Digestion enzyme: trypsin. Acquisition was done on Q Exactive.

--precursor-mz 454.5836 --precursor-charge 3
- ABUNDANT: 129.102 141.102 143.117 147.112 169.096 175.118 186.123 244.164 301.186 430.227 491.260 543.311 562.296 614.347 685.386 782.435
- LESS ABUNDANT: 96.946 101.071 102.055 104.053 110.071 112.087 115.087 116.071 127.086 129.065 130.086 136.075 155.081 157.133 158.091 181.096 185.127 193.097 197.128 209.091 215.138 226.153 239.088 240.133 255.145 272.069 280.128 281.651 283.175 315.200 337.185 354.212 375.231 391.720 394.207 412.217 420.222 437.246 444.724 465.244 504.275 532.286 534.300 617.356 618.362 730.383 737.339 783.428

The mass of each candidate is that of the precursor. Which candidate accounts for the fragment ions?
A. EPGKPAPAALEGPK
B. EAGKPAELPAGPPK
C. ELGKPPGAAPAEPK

Pick A, EPGKPAPAALEGPK. Matched fragment ions of the b and y series: 10 for A, 2 for B and 2 for C.

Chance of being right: 98%
Assigned peaks: 102.055: a1; 127.086: internal PG-CO; 129.102: y1-H2O; 130.086: y1-NH3; 141.102: internal PA-CO; 147.112: y1; 155.081: internal PG; 157.133: internal AL-CO; 169.096: internal PA; 185.127: internal AL; 186.123: internal GK; 209.091: b2-H2O; 226.153: y2-H2O; 240.133: internal APA; 244.164: y2; 281.651: b6-H2O^2+; 283.175: y3-H2O; 301.186: y3; 337.185: internal PAPA; 354.212: internal GKPA; 391.720: y8^2+; 394.207: b4-H2O; 412.217: b4; 430.227: y4; 491.260: b5-H2O; 543.311: y5; 562.296: b6-H2O; 614.347: y6; 685.386: y7; 730.383: b8-H2O; 782.435: y8